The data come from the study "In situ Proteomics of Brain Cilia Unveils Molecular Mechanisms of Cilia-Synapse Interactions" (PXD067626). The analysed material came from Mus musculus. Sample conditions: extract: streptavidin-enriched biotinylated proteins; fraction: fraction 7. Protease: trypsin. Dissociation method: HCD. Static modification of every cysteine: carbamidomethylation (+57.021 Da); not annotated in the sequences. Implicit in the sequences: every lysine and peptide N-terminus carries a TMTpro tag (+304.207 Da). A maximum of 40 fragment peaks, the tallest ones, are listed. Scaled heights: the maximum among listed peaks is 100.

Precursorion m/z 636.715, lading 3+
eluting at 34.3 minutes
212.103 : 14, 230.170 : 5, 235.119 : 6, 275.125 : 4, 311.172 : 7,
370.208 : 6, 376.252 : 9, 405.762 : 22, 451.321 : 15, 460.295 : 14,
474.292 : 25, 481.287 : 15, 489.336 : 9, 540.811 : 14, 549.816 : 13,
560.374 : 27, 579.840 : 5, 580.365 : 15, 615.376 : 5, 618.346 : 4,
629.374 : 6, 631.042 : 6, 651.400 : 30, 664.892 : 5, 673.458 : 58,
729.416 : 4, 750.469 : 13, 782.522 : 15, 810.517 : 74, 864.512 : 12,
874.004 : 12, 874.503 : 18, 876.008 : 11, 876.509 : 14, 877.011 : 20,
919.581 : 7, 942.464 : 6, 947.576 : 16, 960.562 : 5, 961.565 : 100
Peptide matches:
  AIAIHHPNVAEK, firm, 99%
From protein: Protease 1 (P15636)
Position in protein: 349-360
Measured neutral mass: 1907.123 Da
Peptide ends: one end was not made by the enzyme
Residues whose order the peaks leave open: none
Assigned peaks: 961.57 [y6], 810.52 [b5], 673.46 [b4], 651.40 [y3], 560.37 [b3], 474.29 [b6++], 405.76 [b5++], 947.58 [b6], 481.29 [y6++], 451.32 [y1], 580.37 [y2], 782.52 [a5], 212.10 [int(PN)], 540.81 [y7-H2O++], 549.82 [y7++], 750.47 [y4], 864.51 [y5], 376.25 [b1], 489.34 [b2], 311.17 [int(PNV)], 919.58 [a6], 629.37 [b9++], 631.04 [precursor-NH3+++], 235.12 [int(HP)], 579.84 [b8++], 664.89 [b10++], 275.13 [int(HH)], 729.42 [b11++], 618.35 [y8++]